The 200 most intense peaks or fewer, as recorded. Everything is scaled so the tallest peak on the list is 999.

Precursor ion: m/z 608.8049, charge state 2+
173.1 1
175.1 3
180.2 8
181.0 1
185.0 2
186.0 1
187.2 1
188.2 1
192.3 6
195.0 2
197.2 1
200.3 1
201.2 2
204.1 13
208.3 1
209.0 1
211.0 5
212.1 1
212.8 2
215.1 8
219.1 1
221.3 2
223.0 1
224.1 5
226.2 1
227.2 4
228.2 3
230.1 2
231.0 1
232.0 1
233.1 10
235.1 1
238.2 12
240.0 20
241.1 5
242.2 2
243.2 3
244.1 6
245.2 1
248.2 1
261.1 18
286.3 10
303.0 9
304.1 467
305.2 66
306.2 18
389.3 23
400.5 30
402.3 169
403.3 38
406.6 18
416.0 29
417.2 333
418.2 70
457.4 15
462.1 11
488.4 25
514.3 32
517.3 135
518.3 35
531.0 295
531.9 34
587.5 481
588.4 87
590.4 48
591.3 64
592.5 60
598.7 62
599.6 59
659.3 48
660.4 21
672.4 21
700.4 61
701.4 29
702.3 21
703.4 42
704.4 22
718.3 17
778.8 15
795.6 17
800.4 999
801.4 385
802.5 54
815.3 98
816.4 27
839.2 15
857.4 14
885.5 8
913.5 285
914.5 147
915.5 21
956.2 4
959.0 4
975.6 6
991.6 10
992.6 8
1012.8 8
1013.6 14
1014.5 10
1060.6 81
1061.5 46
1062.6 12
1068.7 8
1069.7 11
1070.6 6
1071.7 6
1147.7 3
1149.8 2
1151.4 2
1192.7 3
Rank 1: (+43.01)-IM(+15.99)LPWDPTGK - fairly high, 85% or other - very low, 15%
Mods: carbamylation on the N-terminus and oxidation on M2
Chemical formula: C55H85N13O16S
Error: -0.5 ppm
Matched intensity: 71%
Backbone bonds with an ion: 7 of 9
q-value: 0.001
Order taken from the database: T8-K10
Fragment assignments:
- y7, 800.4
- b2, 304.1
- y7 iso1, 801.4
- b3, 417.2
- y9²⁺, 531.0
- y8, 913.5
- y4, 402.3
- y8 iso1, 914.5
- y5, 517.3
- b6, 815.3
- y9, 1060.6
- b3 iso1, 418.2
- y3, 305.2
- b5, 700.4
- y9 iso1, 1061.5
- y6, 703.4
- y4 iso1, 403.3
- y5 iso1, 518.3
- b4, 514.3
- b5 iso1, 701.4
- b6 iso1, 816.4
- a3, 389.3
- y6 iso1, 704.4
- a5, 672.4

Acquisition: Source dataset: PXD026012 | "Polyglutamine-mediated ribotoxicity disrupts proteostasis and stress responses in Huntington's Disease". Organisms in this study: Homo sapiens and Mus musculus. Polysome or detergent-resistant aggregate proteins precipitated with methanol-chloroform, reduced, alkylated and trypsin digested in urea. Peptides were separated by nanoLC on a C18 EASY-Spray column and analysed by data-dependent MS/MS on a Q Exactive Plus or Orbitrap Elite. Sample conditions: method: CID, ion trap MS/MS peak list (MaxQuant). Digested with trypsin. Low-resolution MS/MS; allow 0.5 m/z on fragment masses.